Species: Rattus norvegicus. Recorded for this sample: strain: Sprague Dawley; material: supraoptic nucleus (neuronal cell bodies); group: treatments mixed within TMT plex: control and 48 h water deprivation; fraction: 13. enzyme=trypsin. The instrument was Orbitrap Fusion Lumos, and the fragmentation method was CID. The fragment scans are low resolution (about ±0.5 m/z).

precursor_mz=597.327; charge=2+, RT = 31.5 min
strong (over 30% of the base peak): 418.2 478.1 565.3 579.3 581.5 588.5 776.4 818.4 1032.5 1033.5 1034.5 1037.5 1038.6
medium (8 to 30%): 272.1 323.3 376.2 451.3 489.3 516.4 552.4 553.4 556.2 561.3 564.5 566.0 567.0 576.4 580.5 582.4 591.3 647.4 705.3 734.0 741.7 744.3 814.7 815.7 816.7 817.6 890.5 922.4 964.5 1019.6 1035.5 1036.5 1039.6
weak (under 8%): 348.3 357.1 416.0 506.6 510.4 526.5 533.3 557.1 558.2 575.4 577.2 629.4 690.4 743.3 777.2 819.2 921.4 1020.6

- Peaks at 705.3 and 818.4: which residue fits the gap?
  The spacing comes out at 113.1. That corresponds to leucine or isoleucine (L/I), residue mass 113.1.

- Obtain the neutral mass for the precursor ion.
  (m/z − 1.00728) × 2 = 1192.639 Da.

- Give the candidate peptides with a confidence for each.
  [+304.2071]-AISAENER - confident

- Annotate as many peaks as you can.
  348.3	a1
376.2	b1
418.2	y3
489.3	b2
576.4	b3
588.5	precursor-18^2
629.4	b4-18
647.4	b4
705.3	y6
776.4	b5
777.2	b5 isotope
818.4	y7
890.5	b6
1019.6	b7
1020.6	b7 isotope

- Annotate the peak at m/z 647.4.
  You are looking at b4 at m/z 647.4, which corresponds to the first 4 residues (AISA), charge 1+.

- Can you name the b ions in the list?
  b1, b2, b3, b4, b5, b6 and b7.